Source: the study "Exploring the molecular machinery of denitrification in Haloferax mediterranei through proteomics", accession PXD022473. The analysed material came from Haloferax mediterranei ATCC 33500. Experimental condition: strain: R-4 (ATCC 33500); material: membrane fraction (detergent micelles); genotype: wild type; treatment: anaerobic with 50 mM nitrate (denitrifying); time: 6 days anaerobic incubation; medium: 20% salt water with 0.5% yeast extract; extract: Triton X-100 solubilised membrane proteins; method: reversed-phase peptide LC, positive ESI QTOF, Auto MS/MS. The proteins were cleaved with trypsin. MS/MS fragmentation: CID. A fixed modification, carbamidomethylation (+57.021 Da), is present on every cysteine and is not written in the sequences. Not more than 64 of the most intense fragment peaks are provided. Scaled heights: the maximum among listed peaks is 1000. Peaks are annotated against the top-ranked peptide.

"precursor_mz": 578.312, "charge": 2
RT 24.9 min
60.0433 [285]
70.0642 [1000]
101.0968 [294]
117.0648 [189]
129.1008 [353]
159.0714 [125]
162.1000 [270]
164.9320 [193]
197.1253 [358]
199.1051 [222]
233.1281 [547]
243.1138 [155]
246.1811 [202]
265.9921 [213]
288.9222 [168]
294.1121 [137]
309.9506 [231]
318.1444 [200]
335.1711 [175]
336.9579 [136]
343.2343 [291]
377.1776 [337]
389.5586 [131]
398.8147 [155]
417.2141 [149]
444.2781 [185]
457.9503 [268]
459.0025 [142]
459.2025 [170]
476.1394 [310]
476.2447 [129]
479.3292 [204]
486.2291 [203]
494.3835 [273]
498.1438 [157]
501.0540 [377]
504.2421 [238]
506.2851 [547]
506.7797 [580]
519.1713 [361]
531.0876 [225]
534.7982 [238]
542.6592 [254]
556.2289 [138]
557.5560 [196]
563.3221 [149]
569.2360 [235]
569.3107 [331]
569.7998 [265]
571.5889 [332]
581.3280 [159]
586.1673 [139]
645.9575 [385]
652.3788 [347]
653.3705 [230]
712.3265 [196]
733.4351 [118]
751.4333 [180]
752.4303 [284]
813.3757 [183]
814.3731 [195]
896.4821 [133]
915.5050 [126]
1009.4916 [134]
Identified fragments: 246.1811: y2 +VK; 343.2343: y3 +P; 444.2781: y4 +T; 652.3788: y6 +AH; 751.4333: y7 +V; 506.2851: y9 2+ +PY; 534.7982: y10 2+ +G; 504.2421: b5; 813.3757: b8 +AHT; 1009.4916: b10 +PV; 129.1008: y1-H2O; 563.3221: y5-H2O; 733.4351: y7-H2O; 896.4821: y8-H2O; 486.2291: b5-H2O; 60.0433: a1; 117.0648: a2; 569.3107: precursor-H2O 2+; 569.7998: precursor-NH3 2+; 318.1444: internal GPY; 417.2141: internal GPYV; 70.0642: imm(P)
Candidate peptides:
1) SGPYVAHTPVK - 99%
Modified residues: none
Chemical formula: C53H82N14O15
Intensity explained: 37%
Cleavages seen: 8 of 10
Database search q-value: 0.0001
From protein: Uncharacterized protein (HFX_1054, I3R3G0)
Protein positions: 229-239
Species: Haloferax mediterranei
Neutral mass: 1154.609 Da